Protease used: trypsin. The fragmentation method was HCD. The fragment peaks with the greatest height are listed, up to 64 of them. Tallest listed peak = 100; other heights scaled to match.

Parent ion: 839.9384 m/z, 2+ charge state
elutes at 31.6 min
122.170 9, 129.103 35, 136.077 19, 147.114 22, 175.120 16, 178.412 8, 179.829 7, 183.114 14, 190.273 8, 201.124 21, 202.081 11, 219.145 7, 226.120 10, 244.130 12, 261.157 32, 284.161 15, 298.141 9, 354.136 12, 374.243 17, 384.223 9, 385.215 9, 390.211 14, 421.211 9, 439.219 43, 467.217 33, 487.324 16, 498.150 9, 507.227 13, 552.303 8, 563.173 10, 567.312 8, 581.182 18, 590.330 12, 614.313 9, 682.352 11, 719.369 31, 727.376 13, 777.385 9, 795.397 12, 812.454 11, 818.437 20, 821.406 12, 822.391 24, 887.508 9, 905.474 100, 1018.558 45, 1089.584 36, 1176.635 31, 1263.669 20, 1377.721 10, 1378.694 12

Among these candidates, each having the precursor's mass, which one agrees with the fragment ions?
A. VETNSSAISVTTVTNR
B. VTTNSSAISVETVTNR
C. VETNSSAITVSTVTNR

B fits best.

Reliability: high, 99%
Fragment ions:
- 175.120: y1
- 183.114: b2-H2O
- 201.124: b2
- 202.081: internal NS
- 284.161: b3-H2O
- 390.211: y3
- 590.330: y5
- 719.369: y6
- 818.437: y7
- 905.474: y8
- 1018.558: y9
- 1089.584: y10
- 1176.635: y11
- 1263.669: y12
- 1377.721: y13